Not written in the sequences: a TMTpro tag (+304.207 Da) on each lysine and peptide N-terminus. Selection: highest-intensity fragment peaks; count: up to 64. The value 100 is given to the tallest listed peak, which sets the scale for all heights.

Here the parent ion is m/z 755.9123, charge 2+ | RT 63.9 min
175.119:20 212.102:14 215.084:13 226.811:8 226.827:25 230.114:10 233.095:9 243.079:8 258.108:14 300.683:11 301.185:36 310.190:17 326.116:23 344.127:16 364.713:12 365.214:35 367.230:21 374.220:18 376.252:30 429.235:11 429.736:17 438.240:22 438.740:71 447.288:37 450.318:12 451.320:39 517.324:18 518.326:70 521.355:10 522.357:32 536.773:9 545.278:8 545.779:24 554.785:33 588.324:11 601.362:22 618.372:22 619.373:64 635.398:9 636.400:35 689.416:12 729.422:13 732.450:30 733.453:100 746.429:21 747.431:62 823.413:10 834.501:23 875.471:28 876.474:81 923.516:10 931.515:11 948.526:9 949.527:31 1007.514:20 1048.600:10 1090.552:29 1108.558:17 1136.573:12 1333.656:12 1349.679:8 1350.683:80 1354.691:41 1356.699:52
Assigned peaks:
y(1)	175.119
b(1)	376.252
b(2)	447.288
b(4)	689.416
b(6)	923.516
Candidate: AAIEYAIANDR [90%]
PTMs: only the fixed ones | Chemical formula: C60[13C]7H108N16[15N]2O21 | Calculated monoisotopic mass: 1509.8112 Da | Precursor neutral mass: 1509.810 Da | Residues whose order the peaks leave open: I3-E4, Y5-A6, I7-D10

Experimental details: Digestion enzyme: trypsin. The mass spectrometer was Orbitrap Fusion Lumos.